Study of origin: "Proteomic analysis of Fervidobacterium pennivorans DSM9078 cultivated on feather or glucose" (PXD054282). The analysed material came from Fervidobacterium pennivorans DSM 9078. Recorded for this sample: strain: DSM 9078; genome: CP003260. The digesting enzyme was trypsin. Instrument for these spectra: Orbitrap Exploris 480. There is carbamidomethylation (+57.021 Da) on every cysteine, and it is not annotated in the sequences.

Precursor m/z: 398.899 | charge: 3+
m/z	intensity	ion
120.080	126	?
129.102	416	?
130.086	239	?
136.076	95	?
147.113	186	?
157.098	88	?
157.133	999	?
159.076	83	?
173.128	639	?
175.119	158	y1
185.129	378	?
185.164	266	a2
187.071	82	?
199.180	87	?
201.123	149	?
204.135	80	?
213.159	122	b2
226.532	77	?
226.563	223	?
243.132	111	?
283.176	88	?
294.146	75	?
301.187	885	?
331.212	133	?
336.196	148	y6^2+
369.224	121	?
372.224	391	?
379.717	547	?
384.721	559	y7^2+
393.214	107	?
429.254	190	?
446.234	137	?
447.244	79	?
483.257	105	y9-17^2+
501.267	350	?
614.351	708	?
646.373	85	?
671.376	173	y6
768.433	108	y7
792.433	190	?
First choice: IVVDPPDVKGR - strong
PTMs: none
Chemical formula: C53H91N15O16
Share of listed intensity explained: 17%
Bond coverage: 4 of 10
Taxon: Fervidobacterium pennivorans
Precursor neutral mass: 1193.675 Da
Residues the ladder does not order: I1-V2, V3-D4, P6-G10